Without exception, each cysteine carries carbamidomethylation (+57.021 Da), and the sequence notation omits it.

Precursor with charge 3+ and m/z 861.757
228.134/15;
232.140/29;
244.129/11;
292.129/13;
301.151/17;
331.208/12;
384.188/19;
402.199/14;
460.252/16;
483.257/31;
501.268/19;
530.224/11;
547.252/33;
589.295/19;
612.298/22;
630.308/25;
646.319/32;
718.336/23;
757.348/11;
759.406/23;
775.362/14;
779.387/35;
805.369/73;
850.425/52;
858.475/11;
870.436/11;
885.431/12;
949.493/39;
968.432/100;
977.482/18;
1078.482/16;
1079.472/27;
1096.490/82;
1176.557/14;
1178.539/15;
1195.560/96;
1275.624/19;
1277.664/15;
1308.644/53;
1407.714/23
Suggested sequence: TAQTVEPGTYQVIVQYSEEEVGR
Match probability: 99%
Alternatives: none
Modifications: none; Calculated mass: 2582.2500 Da; Matched intensity: 79%; Cleavages seen: 16 of 22; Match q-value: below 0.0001; Protein match: Cyanophycin synthetase (cphA, Q0KDK0); Position in protein: 89-111; Taxon: Cupriavidus necator
Peak labels:
y2 232.140
y3 331.208
y4 460.252
y5 589.295
y6 718.336
y7 805.369
y8 968.432
y9 1096.490
y10 1195.560
y11 1308.644
y12 1407.714
y17^2 977.482
b3 301.151
b4 402.199
b5 501.268
b6 630.308
b9 885.431
b11 1176.557
b12 1275.624
y9-H2O 1078.482
y9-NH3 1079.472
y10-NH3 1178.539
b4-H2O 384.188
b5-H2O 483.257
b6-H2O 612.298
internal QV 228.134
internal YQ 292.129
internal PGTYQ 547.252
internal PGTYQV 646.319

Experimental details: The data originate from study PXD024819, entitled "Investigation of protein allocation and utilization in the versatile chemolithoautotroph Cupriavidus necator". The material is from Cupriavidus necator H16. Experimental condition: strain: H16 (DSM 428); genome: GCA_000009285.2; material: whole cells; setting: chemostat steady state; medium: minimal medium, ammonium limitation (fructose carbon source); dilution rate: 0.20 per hour. Proteins were digested with trypsin. Precursors were fragmented using HCD; instrument: Q Exactive HF.